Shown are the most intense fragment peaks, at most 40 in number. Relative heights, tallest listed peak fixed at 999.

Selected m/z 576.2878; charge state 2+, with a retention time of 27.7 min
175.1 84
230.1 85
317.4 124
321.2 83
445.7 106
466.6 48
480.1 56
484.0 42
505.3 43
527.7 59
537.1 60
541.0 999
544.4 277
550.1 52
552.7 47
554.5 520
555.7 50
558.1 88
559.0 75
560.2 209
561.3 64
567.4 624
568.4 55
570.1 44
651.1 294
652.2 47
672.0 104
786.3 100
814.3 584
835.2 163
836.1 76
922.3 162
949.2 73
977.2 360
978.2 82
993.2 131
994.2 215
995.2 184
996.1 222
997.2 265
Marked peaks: p-18^2+ (567.4); b5 (814.3); b6 (977.2); b4 (651.1); y6 (835.2); y5 (672.0); a5 (786.3); y1 (175.1); b6 iso1 (978.2); y6 iso1 (836.1); a6 (949.2); b3 (537.1); b2 (480.1); b4 iso1 (652.2); y3-17 (484.0)
Top candidate: (+229.16)-SYGNYYR [0.99]
PTMs: a TMT 6/10/11-plex tag on the N-terminus
Monoisotopic mass: 1150.5610 Da
Precursor error: +0.0 ppm
Matched intensity: 40%
Backbone bonds with an ion: 6 of 6
Protein: Protocadherin gamma A12 (Pcdhga12, Q91XY7)
Residues: 397-403
Species: Mus musculus
Precursor neutral mass: 1150.561 Da

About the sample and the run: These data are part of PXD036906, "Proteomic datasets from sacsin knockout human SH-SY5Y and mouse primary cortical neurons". The specimen is from Mus musculus. Digestion enzyme: trypsin. Fragmentation = CID. Expect fragment mass errors of up to 0.5 m/z.